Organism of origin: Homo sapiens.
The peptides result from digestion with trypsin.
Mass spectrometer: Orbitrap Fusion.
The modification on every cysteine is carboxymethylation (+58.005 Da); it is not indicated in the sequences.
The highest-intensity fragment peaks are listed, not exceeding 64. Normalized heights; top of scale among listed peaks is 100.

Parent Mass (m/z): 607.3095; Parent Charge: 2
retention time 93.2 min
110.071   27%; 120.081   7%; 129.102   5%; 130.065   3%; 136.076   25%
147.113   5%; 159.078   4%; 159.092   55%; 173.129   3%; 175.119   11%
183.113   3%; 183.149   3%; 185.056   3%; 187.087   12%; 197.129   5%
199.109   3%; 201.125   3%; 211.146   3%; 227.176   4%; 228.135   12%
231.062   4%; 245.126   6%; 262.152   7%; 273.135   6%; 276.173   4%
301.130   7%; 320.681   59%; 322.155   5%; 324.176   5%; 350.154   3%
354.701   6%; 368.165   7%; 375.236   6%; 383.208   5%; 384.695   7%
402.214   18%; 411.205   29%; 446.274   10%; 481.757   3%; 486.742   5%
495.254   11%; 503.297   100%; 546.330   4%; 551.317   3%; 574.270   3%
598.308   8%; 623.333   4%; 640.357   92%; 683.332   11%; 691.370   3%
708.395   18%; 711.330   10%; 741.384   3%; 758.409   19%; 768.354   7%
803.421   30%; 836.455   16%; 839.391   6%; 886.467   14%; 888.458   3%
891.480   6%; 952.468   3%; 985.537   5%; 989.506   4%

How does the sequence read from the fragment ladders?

The precursor's neutral mass is 1212.604 Da, given m/z 607.3095 and charge 2+.

y ions, from the C-terminus, starting at water plus a proton (19.018):
y1 175.119: +156.101 = R
y2 262.152: +87.033 = S
y3 375.236: +113.084 = L/I
y4 446.274: +71.038 = A
y5 503.297: +57.023 = G
y6 640.357: +137.060 = H
y7 803.421: +163.064 = Y
y8 989.506: +186.085 = W
Intact peptide (MH+) less the final y ion: 224.11 = a gap consistent with H + S

b series, N-terminal residue first, counted from a proton (1.007):
b 411.205: +410.198 = unidentified residues
b 574.270: +163.065 = Y
b 711.330: +137.060 = H
b 768.354: +57.024 = G
b 839.391: +71.037 = A
b 952.468: +113.077 = L/I
What is left from the last b ion to MH+ less water: 243.13 = a gap consistent with D + K, or R + S

Together the steps give {224.11}WYHGALSR, with each open stretch written as its mass. L is written for L/I.

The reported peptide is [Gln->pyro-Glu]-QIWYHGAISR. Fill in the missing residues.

224.11 Da is [Gln->pyro-Glu]-QI, whose residues add up to 224.116.
Calculated mass 1212.604 Da; observed 1212.604 Da.

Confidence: confident
Annotated peaks: y5 (503.30), y6 (640.36), y6(2+) (320.68), imm(W) (159.09), y7 (803.42), b3 (411.21), imm(H) (110.07), imm(Y) (136.08), y7(2+) (402.21), y8(2+) (495.25), y1 (175.12), a5 (683.33), y4 (446.27), b5 (711.33), parent-18(2+) (598.31), b6 (768.35), y2 (262.15), YH internal (301.13), y3 (375.24), b7 (839.39), YH-28 internal (273.14), y2-17 (245.13), a2 (197.13), y8-17(2+) (486.74), a3 (383.21), WY-28 internal (322.16), y6-17 (623.33), y8 (989.51), b4 (574.27), IS internal (201.13), IS-18 internal (183.11), IS-28 internal (173.13), b8 (952.47), WY internal (350.15)